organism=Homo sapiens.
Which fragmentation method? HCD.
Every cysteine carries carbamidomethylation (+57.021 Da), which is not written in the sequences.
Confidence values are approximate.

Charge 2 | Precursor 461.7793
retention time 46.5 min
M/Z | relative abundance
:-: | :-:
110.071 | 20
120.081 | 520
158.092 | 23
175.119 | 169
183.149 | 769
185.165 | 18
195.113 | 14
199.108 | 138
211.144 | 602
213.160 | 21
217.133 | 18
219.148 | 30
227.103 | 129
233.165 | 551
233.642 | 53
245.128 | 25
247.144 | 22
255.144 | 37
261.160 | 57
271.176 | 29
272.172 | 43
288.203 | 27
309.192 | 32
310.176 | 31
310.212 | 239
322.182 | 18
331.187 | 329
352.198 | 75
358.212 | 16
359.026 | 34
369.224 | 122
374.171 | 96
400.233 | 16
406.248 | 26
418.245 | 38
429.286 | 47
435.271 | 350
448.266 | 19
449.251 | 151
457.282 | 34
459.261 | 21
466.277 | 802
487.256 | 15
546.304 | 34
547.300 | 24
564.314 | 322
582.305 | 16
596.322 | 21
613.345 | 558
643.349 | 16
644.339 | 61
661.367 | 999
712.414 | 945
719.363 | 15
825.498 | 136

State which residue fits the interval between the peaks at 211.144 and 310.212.
The gap amounts to 99.068; the matching residue is valine (V) at residue mass 99.068.

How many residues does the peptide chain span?
8 residues long.

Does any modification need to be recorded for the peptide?
No, there is none to report.

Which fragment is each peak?
* 175.119 = y(1)
* 272.172 = y(2)
* 369.224 = y(3)
* 466.277 = y(4)
* 233.642 = y(4)(2+)
* 613.345 = y(5)
* 712.414 = y(6)
* 825.498 = y(7)
* 211.144 = b(2)
* 310.212 = b(3)
* 457.282 = b(4)
* 158.092 = y(1)-NH3
* 255.144 = y(2)-NH3
* 352.198 = y(3)-NH3
* 448.266 = y(4)-H2O
* 449.251 = y(4)-NH3
* 596.322 = y(5)-NH3
* 183.149 = a(2)
* 429.286 = a(4)
* 185.165 = internal-IV-CO
* 195.113 = internal-PP
* 213.160 = internal-IV
* 217.133 = internal-FP-CO
* 219.148 = internal-VF-CO
* 245.128 = internal-FP
* 247.144 = internal-VF
* 120.081 = imm F

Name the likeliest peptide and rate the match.
PIVFPPPR [99%]

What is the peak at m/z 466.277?
Peak m/z 466.277 -> y(4): the last 4 residues (PPPR), charge 1+.